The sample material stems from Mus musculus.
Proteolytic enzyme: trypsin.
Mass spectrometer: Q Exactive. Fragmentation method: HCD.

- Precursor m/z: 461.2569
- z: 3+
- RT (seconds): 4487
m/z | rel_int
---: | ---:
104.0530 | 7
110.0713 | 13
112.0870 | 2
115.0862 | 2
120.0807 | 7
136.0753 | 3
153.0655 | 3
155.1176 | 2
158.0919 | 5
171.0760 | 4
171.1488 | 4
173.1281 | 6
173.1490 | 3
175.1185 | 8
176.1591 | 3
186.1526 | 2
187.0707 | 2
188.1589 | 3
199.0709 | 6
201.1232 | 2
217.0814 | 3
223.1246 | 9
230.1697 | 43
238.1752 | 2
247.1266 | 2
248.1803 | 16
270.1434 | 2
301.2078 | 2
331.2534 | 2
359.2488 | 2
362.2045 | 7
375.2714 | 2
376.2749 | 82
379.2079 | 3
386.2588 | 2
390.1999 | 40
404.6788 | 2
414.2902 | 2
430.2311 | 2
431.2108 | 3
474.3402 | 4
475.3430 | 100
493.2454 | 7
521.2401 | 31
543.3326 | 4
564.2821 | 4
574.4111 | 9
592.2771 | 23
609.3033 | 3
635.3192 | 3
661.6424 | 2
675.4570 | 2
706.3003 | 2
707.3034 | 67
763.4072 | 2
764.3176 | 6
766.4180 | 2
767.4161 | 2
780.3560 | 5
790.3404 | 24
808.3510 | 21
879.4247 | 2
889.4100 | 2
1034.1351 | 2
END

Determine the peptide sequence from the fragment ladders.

Taking the precursor at m/z 461.2569 with its charge of 3+, we get a neutral mass of 1380.749 Da.

y fragments, read from the C-terminus, starting with one water and one proton (19.018):
y1 376.2749: +357.2571 = K(+229.16)
y2 475.3430: +99.0681 = V
y3 574.4111: +99.0681 = V
y4 675.4570: +101.0459 = T
The last y ion falls 706.30 short of MH+, which corresponds to residues left unassigned

b series, N-terminal end first, starting from the mass of a proton (1.007):
b1 390.1999: +389.1926 = C(+57.02) with the terminal +229.16
b2 521.2401: +131.0402 = M
b3 592.2771: +71.0370 = A
b4 707.3034: +115.0263 = D
b5 808.3510: +101.0476 = T
Last b ion to MH+ minus water: 555.39 = residues left unassigned

So the match is [+229.1629]-C[+57.0215]MADTVVK[+229.1629], and its mass works out to 1380.751 Da.

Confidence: 0.99
Peak annotations: y1 +K[+229.1629] at 376.2749 | y2 +V at 475.3430 | y2^2 at 238.1752 | y3 +V at 574.4111 | y4 +T at 675.4570 | b1 +[+229.1629]-C[+57.0215] at 390.1999 | b2 +M at 521.2401 | b3 +A at 592.2771 | b4 +D at 707.3034 | b5 +T at 808.3510 | y1-NH3 at 359.2488 | b5-H2O at 790.3404 | b6-H2O at 889.4100 | a1 at 362.2045 | a2 at 493.2454 | a3 at 564.2821 | a5 at 780.3560 | internal TV-CO at 173.1281 | internal AD at 187.0707 | internal DT-H2O at 199.0709 | internal TV at 201.1232 | internal DT at 217.0814 | imm(M) at 104.0530 | tag ion at 230.1697